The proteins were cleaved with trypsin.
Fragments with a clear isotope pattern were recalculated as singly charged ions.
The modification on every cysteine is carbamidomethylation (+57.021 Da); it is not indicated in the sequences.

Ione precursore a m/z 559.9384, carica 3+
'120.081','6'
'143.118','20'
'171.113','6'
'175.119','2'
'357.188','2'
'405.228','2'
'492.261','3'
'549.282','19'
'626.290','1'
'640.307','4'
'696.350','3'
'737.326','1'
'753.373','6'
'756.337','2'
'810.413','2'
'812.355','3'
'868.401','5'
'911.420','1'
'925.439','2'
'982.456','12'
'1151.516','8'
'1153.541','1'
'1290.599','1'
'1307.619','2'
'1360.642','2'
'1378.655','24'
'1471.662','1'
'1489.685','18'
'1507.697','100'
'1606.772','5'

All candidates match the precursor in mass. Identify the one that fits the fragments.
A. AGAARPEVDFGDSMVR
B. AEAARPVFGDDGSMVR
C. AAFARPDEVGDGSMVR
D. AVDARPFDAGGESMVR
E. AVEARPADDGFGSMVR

Best fit: E

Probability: 99%
Matched peaks:
120.081,Imm-F
143.118,a2
171.113,b2
175.119,y1
357.188,int(EAR)
405.228,y3
492.261,y4
549.282,y5
696.350,y6
753.373,y7
810.413,b8
868.401,y8
925.439,b9
982.456,b10
1151.516,y11
1290.599,y12-NH3
1307.619,y12
1360.642,y13-H2O
1378.655,y13
1489.685,y14-H2O
1507.697,y14
1606.772,y15